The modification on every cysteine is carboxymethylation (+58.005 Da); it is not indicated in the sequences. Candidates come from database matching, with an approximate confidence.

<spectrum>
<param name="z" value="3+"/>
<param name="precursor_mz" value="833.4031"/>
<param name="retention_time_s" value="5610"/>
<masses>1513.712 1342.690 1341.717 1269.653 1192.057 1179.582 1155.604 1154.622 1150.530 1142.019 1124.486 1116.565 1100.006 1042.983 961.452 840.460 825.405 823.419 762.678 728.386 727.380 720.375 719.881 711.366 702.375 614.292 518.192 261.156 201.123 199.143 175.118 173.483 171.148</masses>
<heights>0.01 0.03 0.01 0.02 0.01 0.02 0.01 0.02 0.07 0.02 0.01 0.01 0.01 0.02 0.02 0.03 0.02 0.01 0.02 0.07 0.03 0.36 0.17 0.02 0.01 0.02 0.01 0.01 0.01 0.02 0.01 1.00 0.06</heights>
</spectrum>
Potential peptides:
1. VVTNYNSAHDQN[Deamidated]SNLLIEYFR - 0.45
2. VVTNYNSAHDQNSN[Deamidated]LLIEYFR - 0.45
Positional isomers that this scan does not fully resolve.
What each peak is for the leading candidate: 175.12: y1, 614.29: y4, 727.38: y5, 840.46: y6, 1154.62: y9, 1269.65: y10, 825.41: y13^2+, 961.45: y16^2+, 1042.98: y17^2+, 1100.01: y18^2+, 1150.53: y19^2+, 199.14: b2, 1142.02: y19-NH3^2+, 171.15: a2

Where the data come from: The sample was obtained from Sus scrofa. Conditions of this sample: material: small intestinal submucosa; treatment: decellularized (commercial). Protease: trypsin. Recorded on Orbitrap Fusion.